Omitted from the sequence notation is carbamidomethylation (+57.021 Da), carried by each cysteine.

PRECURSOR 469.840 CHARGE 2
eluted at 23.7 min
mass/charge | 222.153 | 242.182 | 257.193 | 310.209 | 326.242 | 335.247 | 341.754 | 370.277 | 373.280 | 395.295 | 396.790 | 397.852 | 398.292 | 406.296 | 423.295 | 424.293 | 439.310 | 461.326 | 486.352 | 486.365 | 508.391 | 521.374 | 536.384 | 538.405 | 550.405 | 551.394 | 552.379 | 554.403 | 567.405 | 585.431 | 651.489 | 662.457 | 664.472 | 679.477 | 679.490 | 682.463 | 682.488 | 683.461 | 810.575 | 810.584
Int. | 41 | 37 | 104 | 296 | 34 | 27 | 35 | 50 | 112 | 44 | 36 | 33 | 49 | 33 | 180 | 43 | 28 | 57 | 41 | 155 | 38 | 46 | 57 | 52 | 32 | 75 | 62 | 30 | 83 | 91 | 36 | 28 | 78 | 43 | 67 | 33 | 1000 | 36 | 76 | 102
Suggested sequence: KKPVILLK
Chance of being right: 0.99
Calculated mass: 937.6688 Da; Explained intensity: 59%; Bonds covered: 7 of 7; Protein: Acetate--CoA ligase [ADP-forming] I (NEF87_001703, A0ABY6HPG9); Position in protein: 235-242; Protein's organism: Candidatus Lokiarchaeum; Observed mass: 937.665 Da; Order not shown by the fragments: none
What each peak is:
ion	m/z
b2	257.193
internal VIL	326.242
y3	373.280
b7++	396.790
internal PVIL	423.295
prec-NH3++	461.326
y4	486.365
internal PVILL	536.384
y5	585.431
a6	651.489
b6-NH3	662.457
b6	679.490
y6	682.488
y7	810.584

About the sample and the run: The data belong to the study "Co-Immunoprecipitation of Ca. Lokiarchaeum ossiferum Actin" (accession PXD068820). The sample material stems from Candidatus Lokiarchaeum ossiferum. Sample conditions: material: formaldehyde-crosslinked cell lysate; treatment: anti-Lokiactin antibody pull-down; extract: immunoprecipitation, on-bead digest. Enzymatic digestion was performed using trypsin. MS instrument: timsTOF HT.